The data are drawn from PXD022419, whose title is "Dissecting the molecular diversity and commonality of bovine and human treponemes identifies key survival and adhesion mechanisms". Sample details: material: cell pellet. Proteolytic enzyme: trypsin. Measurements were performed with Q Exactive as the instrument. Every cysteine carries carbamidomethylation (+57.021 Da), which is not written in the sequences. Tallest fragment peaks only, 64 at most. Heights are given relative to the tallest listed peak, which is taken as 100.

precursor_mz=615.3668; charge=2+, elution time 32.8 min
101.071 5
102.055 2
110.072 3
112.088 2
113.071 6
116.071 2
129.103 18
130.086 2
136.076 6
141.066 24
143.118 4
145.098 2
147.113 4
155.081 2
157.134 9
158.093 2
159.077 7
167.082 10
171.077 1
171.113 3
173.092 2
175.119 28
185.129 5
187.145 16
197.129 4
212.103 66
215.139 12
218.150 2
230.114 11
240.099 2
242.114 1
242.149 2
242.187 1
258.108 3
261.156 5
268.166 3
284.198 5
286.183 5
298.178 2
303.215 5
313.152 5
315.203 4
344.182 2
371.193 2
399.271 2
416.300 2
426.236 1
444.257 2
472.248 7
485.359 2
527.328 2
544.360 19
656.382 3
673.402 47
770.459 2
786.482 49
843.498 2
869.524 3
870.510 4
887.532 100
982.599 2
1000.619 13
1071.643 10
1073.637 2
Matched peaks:
175.119,y1
303.215,y2
416.300,y3
544.360,y4
673.402,y5
786.482,y6
887.532,y7
1000.619,y8
1071.643,y9
159.077,b2
230.114,b3
158.093,y1-NH3
399.271,y3-NH3
527.328,y4-NH3
656.382,y5-NH3
869.524,y7-H2O
870.510,y7-NH3
982.599,y8-H2O
141.066,b2-H2O
212.103,b3-H2O
426.236,b5-H2O
145.098,internal TA-CO
155.081,internal TA-H2O
157.134,internal AL-CO
173.092,internal TA
185.129,internal AL
187.145,internal LT-CO
197.129,internal LT-H2O
215.139,internal LT
240.099,internal EQ-H2O
242.149,internal QI
242.187,internal IK
258.108,internal EQ
344.182,internal TIE
371.193,internal IEQ
101.071,imm(Q)
102.055,imm(E)
112.088,imm(R-NH3)
Match: GTALTIEQIKR (confident, 99%)
Modifications: none
Elemental formula: C53H96N16O17
Monoisotopic mass: 1228.7139 Da
Cleavages seen: 9 of 10
Observed mass: 1228.719 Da
Stretches of unproven order: G1-T2